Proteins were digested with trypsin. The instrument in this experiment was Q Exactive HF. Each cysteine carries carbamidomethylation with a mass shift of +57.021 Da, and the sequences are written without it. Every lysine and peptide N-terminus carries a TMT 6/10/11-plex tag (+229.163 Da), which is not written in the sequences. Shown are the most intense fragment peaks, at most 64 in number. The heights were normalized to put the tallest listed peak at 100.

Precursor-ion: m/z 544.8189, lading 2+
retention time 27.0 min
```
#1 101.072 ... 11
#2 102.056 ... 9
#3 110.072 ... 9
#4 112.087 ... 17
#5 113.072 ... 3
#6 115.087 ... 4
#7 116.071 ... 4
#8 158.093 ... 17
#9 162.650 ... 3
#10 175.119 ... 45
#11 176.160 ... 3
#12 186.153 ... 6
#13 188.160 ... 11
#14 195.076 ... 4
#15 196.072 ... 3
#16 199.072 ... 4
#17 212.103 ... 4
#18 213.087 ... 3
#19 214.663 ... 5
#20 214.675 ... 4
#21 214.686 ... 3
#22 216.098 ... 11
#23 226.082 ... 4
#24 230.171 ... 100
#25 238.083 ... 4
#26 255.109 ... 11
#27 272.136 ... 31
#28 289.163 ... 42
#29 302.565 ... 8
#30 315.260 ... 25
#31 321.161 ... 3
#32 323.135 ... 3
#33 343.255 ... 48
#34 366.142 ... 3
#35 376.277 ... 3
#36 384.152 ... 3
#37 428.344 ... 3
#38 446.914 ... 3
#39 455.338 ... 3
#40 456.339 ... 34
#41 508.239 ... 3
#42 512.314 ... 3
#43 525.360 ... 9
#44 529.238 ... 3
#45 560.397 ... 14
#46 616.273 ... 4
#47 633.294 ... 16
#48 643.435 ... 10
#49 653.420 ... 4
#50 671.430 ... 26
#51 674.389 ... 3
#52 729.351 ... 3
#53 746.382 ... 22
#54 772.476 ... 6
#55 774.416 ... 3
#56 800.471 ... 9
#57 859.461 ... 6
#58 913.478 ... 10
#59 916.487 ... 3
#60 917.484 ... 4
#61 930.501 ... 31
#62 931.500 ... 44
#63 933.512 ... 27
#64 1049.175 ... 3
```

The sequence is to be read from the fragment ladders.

The uncharged mass of the precursor at m/z 544.8189 (2+) is 1087.623 Da.

y series, read from the C-terminus, starting from water plus a proton (19.018):
y1 175.119: +156.101 = R
y2 289.163: +114.044 = N
y(n) 633.294: +344.131 = residues not identified by this step
y(n) 746.382: +113.088 = L/I
Last y -> MH+ (whole peptide): 342.25 = L/I with the terminal +229.16

b ladder, read from the N-terminal end, beginning with a proton (1.007):
b1 343.255: +342.248 = L/I with the terminal +229.16
b2 456.339: +113.084 = L/I
b4 671.430: +215.091 = a gap consistent with N + T, or Q + S
b5 800.471: +129.041 = E
The last b ion falls 270.15 short of MH+ minus water, which corresponds to a gap consistent with N + R

Combined: LL(215.091 Da)ENR. These steps give only the mass of each gap. L = Leu or Ile.

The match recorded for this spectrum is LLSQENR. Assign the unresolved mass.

215.091: SQ, 215.091 by calculation
Calculated mass 1087.619 Da; observed 1087.623 Da.

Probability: 0.90
Labelled peaks:
ion	m/z
y1	175.119
y2	289.163
y5	633.294
y6	746.382
b1	343.255
b2	456.339
b4	671.430
b5	800.471
y1-NH3	158.093
y2-NH3	272.136
y4-NH3	529.238
y5-NH3	616.273
y6-NH3	729.351
b3-H2O	525.360
b4-H2O	653.420
a1	315.260
a2	428.344
a4	643.435
a5	772.476
int. SQ	216.098
imm(Q)	101.072
imm(E)	102.056
imm(R-NH3)	112.087
whole tag	230.171